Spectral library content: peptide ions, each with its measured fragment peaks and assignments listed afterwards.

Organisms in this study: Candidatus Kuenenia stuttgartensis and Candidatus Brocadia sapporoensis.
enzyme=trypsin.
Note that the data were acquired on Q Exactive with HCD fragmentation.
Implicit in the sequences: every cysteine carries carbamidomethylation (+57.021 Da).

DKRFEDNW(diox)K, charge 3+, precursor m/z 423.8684
[88.040:34] <a1> / [102.056:12] <Imm-E> / [104.054:10] / [110.072:20] / [112.088:8] <Imm-R-NH3> / [115.087:10]
[120.045:13] / [120.081:53] <Imm-F> / [127.087:10] / [128.071:9] / [129.066:7] / [129.103:100] <y1-H2O>
[130.066:7] / [130.087:45] <y1-NH3> / [133.061:5] / [134.061:10] / [134.994:13] / [136.076:13]
[143.082:10] / [143.119:45] / [146.061:14] / [147.113:38] <y1> / [148.039:7] / [153.004:16]
[155.082:9] / [158.061:14] / [171.113:41] / [173.072:15] / [173.092:8] / [173.129:8]
[174.056:18] / [175.088:11] / [175.120:20] / [185.165:16] / [187.145:8] / [191.082:13]
[197.130:7] / [199.181:6] / [201.067:11] / [209.093:6] / [213.161:6] / [226.119:8] <b2-H2O>
[242.151:10] / [260.157:5] / [268.177:5] / [330.166:6] <b5-NH3++> / [365.188:6] <y2> / [396.190:9] <b6++>
[400.233:7] <b3> / [402.247:8] / [450.219:5] / [533.288:14] / [548.248:8] <internal RFED> / [582.402:9]
[604.327:21] / [634.342:10] / [662.287:5] / [675.363:42] / [676.356:25] / [677.350:10]
[746.401:18] / [790.381:5] / [791.375:11] <b6> / [905.415:6] <b7>
Confidence: 90%